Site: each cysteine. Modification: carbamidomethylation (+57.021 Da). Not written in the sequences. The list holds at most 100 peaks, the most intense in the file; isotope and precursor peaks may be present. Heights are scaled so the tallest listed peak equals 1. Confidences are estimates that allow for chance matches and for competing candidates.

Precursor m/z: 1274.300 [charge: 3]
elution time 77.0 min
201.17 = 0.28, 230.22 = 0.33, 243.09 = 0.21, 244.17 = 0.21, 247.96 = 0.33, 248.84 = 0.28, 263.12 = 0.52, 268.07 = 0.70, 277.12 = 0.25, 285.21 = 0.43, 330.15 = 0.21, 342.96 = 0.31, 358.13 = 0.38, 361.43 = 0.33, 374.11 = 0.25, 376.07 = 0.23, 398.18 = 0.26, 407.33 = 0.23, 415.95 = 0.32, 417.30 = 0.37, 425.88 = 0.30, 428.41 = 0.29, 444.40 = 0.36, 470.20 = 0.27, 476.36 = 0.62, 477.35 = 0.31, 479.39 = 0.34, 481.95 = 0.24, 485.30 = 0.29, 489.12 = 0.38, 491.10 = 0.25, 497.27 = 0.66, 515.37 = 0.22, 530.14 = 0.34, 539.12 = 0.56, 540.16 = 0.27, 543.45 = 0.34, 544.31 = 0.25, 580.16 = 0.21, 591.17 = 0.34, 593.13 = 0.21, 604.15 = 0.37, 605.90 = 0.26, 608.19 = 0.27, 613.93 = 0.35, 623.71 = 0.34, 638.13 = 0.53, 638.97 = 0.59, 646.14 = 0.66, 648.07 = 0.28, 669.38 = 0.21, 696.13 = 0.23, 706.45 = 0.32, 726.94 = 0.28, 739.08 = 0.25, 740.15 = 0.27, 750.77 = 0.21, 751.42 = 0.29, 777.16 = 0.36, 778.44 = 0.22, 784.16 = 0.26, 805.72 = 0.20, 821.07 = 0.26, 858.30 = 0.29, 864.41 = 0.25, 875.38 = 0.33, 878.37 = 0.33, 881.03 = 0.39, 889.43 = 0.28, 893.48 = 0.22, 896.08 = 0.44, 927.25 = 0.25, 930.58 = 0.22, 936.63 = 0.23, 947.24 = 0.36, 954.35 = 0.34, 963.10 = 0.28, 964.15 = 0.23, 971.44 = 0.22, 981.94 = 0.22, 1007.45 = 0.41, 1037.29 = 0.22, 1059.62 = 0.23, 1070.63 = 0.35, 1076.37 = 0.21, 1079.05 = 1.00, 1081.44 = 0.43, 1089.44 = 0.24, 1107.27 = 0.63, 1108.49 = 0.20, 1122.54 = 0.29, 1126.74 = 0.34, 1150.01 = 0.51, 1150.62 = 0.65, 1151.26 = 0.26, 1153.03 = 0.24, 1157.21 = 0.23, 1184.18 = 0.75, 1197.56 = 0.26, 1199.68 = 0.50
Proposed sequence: FDYIVIESTGISEPIPVAQTFSYIDEEMGIDLTK - strong
Elemental formula: C174H266N36O58S; Monoisotopic mass: 3819.8692 Da; Explained intensity: 22%; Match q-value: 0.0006; From protein: Zinc chaperone YciC (yciC, P94400); Organism: Bacillus subtilis; Measured neutral mass: 3819.878 Da; Stretches of unproven order: F1-D2, E7-E13, P14-I15, P16-T20, F21-I24, D25-E27, G29-I30, D31-L32, T33-K34
Annotated peaks: 1079.05 = y19^2+ | 1184.18 = y21^2+ | 646.14 = y6 | 1150.62 = y10 | 476.36 = y4 | 539.12 = b4 | 638.13 = b5 | 263.12 = b2 | 1081.44 = b20^2+ | 777.16 = y7 | 247.96 = y2 | 425.88 = b3 | 751.42 = b6 | 540.16 = b4 13C

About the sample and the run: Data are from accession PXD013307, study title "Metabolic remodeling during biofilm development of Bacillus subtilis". The sample is from Bacillus subtilis subsp. subtilis NCIB 3610 = ATCC 6051 = DSM 10. Recorded for this sample: strain: NCIB 3610; material: pellicle biofilm cells; time: 32 h. Protease for the digest: trypsin. The spectra were recorded with HCD fragmentation. Fragment tolerance: 0.5 m/z.